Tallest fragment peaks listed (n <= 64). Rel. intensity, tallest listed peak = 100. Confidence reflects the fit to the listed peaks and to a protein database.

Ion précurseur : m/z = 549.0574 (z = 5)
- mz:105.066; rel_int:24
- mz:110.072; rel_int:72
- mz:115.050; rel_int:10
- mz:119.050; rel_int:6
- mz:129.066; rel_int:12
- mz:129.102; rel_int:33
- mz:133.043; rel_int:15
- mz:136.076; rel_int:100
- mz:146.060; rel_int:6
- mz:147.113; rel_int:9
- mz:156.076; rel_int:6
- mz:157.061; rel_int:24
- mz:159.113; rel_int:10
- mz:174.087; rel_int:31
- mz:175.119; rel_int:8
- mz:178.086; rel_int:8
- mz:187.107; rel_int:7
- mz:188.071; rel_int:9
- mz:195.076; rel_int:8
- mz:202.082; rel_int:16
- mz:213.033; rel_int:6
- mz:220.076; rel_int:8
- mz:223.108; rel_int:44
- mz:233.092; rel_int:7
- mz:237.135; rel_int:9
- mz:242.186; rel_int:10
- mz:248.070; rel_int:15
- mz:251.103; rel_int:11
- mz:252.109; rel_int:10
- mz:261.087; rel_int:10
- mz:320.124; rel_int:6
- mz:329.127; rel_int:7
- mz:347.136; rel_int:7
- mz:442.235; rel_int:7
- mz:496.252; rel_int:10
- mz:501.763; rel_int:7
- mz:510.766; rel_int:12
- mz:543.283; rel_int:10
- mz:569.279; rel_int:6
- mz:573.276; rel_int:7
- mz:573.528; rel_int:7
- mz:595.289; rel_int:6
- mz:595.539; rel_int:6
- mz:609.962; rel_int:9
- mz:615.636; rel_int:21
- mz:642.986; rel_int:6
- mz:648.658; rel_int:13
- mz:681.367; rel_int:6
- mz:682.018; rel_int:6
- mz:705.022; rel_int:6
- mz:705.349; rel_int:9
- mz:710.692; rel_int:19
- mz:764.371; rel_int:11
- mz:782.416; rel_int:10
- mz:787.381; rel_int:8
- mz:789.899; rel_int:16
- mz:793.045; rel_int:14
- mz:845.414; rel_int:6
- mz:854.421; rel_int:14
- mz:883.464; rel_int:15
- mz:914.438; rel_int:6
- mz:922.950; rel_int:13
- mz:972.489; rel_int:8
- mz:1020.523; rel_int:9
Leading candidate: NSYSC[Carbamidomethyl]SVVHEGLHNHHTTK[Carbamidomethyl]SFSR [90%]
Formula: C115H173N39O38S; Monoisotopic mass: 2740.2524 Da; Precursor mass error: -0.7 ppm; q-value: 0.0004; Observed mass: 2740.251 Da; Order not shown by the fragments: N1-S2, S4-C5, S6-V7, G11-H15, S20-S22
Matched peaks:
ion	m/z
immonium H	110.072
immonium C(cam)	133.043
immonium Y	136.076
int SV-CO	159.113
a2	174.087
y1	175.119
int SV	187.107
b2	202.082
int SC[Carbamidomethyl]-CO	220.076
int SY-CO	223.108
int SY-H2O	233.092
int VH	237.135
int SC[Carbamidomethyl]	248.070
int SY	251.103
int HN	252.109
b3-H2O	347.136
y7 2+	442.235
y4	496.252
y8-H2O 2+	501.763
y8 2+	510.766
y15 3+	615.636
y16 3+	648.658
y5	681.367
y18 3+	710.692
y6	782.416
y13 2+	789.899
y20 3+	793.045
y14-H2O 2+	845.414
y14 2+	854.421
y7	883.464
y15-NH3 2+	914.438
y15 2+	922.950
y16 2+	972.489
y8	1020.523

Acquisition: The sample was digested using trypsin. Fragmentation by HCD; spectra measured on Q Exactive HF.